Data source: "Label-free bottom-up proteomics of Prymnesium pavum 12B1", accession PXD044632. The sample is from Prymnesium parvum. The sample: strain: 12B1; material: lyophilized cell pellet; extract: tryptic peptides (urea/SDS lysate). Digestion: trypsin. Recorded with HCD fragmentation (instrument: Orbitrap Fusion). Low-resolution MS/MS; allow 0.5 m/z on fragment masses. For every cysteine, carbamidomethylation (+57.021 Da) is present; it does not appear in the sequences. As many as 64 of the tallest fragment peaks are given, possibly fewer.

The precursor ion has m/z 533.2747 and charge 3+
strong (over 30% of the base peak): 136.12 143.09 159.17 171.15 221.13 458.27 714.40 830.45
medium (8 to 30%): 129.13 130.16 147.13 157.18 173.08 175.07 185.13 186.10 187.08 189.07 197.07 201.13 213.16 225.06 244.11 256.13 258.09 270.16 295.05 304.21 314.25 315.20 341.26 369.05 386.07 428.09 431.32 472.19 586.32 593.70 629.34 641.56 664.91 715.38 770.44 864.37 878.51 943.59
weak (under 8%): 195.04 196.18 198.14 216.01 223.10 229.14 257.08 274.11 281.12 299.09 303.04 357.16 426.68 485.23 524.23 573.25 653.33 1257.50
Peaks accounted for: 175.07 y1, 304.21 y2, 458.27 y4, 586.32 y5, 715.38 y6, 830.45 y7, 943.59 y8, 472.19 y8^2, 315.20 y8^3, 593.70 y10^2, 1257.50 y11, 629.34 y11^2, 664.91 y12^2, 714.40 y13^2, 171.15 b2, 270.16 b3, 341.26 b4, 157.18 y1-H2O, 143.09 a2
Assignment: AVVAANELDEKPGER
ID confidence: 99%
Modified residues: none
Molecular formula: C67H112N20O25
Precursor error: -5.3 ppm
Backbone bonds with an ion: 11 of 14
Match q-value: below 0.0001
Protein match: Phosphoglycolate phosphatase (AB1Y20_006608, A0AB34IXV8)
Residues: 145-159
Observed mass: 1596.802 Da
Stretches of unproven order: A1-V2, N6-E7, P12-G13